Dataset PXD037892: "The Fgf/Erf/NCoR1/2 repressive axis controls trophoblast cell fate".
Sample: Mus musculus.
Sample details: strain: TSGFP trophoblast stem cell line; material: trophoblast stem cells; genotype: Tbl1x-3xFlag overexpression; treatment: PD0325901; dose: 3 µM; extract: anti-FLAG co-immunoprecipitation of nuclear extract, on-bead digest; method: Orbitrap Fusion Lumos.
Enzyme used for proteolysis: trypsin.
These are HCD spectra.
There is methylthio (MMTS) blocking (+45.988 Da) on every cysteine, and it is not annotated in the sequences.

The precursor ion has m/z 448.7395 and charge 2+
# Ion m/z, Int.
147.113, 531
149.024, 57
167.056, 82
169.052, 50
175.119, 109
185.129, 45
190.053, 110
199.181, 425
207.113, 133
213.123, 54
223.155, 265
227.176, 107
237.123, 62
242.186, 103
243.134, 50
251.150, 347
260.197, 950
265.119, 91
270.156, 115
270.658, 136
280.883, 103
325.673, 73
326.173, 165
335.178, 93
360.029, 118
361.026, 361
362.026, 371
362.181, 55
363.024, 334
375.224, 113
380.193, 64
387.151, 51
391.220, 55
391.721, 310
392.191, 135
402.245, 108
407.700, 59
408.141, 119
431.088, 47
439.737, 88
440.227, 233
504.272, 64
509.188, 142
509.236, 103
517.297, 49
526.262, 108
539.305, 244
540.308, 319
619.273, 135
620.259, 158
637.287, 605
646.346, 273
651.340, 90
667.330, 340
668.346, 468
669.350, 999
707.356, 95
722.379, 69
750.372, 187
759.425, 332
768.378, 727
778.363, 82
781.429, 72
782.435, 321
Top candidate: KTYEDLK, 0.99
Theoretical neutral mass: 895.4651 Da; Explained intensity: 35%; Bonds covered: 6 of 6
Assignments: 147.113 = y_1 | 213.123 = b_2-NH3 | 242.186 = y_2-H2O | 260.197 = y_2 | 375.224 = y_3 | 408.141 = YED internal | 439.737 = p-H2O^2 | 440.227 = p-NH3^2 | 504.272 = y_4 | 509.188 = TYED internal | 619.273 = b_5-H2O | 620.259 = b_5-NH3 | 637.287 = b_5 | 667.330 = y_5 | 750.372 = b_6 | 768.378 = y_6
Likely also present: IIEHNIR (2+), giving 175.119 = y_1 | 227.176 = b_2 | 402.245 = y_3 | 539.305 = y_4 | 668.346 = y_5 | 781.429 = y_6